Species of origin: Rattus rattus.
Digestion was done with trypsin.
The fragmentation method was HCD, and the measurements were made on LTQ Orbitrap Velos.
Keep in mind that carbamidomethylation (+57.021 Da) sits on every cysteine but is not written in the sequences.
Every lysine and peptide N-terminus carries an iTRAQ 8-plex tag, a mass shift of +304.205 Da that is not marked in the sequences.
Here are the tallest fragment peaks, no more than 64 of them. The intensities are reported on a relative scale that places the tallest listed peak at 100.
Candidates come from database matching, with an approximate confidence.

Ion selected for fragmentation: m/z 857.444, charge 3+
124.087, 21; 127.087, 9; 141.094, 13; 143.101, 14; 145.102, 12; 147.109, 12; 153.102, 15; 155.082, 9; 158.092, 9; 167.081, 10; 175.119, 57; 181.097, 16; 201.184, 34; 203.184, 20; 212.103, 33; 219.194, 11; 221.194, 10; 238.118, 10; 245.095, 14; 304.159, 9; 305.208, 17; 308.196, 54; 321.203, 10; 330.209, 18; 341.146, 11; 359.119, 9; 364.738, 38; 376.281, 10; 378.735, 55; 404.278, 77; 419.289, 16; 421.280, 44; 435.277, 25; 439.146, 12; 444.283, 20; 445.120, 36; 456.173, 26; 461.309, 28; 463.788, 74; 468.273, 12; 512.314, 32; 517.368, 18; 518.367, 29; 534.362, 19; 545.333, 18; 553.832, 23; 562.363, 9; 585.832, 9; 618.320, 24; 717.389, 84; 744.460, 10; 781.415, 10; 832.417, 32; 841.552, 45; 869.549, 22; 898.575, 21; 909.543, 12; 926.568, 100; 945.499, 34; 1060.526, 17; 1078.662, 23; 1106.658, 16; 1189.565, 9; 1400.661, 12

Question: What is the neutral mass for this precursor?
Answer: 2569.310 Da [(m/z − 1.00728) × 3].

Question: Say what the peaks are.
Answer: y1 175.119 | y2 304.159 | y5 618.320 | y6 717.389 | y7 832.417 | y8 945.499 | y9 1060.526 | y10 1189.565 | y12 1400.661 | b1 461.309 | b2 562.363 | b3 2+ 330.209 | b4 2+ 378.735 | b5 869.549 | b5 2+ 435.277 | b6 926.568 | b6 2+ 463.788 | b7 2+ 512.314 | b8 2+ 585.832 | y1-NH3 158.092 | b2-NH3 545.333 | b3-H2O 2+ 321.203 | b6-NH3 909.543 | b8-CH4SO 1106.658 | a2 534.362 | a5 841.552 | a6 898.575 | internal GP-CO 127.087 | internal GP 155.082 | internal PN 212.103 | internal PM[Oxidation] 245.095 | internal PPL 308.196 | internal PNE 341.146 | internal NED 359.119 | internal PNED 456.173 | tag ion 305.208

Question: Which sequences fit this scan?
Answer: RTPPLGPM[Oxidation]PNEDIDVSNLER
ID confidence: near certain, 99%

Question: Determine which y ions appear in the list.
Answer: y1, y2, y5, y6, y7, y8, y9, y10 and y12.

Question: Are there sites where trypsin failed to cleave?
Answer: 1, after R1.